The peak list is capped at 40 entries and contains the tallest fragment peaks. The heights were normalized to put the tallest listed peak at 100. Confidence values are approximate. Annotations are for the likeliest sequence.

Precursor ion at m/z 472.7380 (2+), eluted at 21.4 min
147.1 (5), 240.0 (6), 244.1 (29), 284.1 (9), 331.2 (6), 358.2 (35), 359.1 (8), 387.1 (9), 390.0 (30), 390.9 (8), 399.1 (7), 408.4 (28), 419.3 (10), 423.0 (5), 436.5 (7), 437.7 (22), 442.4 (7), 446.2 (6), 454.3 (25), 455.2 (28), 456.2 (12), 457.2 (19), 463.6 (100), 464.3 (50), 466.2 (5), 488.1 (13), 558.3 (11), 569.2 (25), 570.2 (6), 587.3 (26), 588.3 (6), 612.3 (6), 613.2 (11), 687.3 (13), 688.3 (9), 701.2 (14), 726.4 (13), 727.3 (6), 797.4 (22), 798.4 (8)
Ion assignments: y1 at 147.1; y2 at 244.1; y3 at 358.2; y4 at 457.2; y5 at 558.3; y6 at 687.3; y7²⁺ at 408.4; b3 at 387.1; b4 at 488.1; b5 at 587.3; b6 at 701.2; y7-H2O at 797.4; b2-H2O at 240.0; b5-H2O at 569.2; p-H2O²⁺ at 463.6; b5 M+1 at 588.3
Likeliest peptide: (+42.01)-SQETVNPK, confident
Modified residues: acetylation on the N-terminus | Molecular formula: C39H65N11O16 | Theoretical neutral mass: 943.4611 Da | Intensity explained: 54% | Cleavages seen: 7 of 7 | Measured neutral mass: 943.461 Da | Residues the ladder does not order: none

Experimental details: Digestion protease: trypsin. The fragmentation method was CID. Fragment m/z values are accurate only to about 0.5.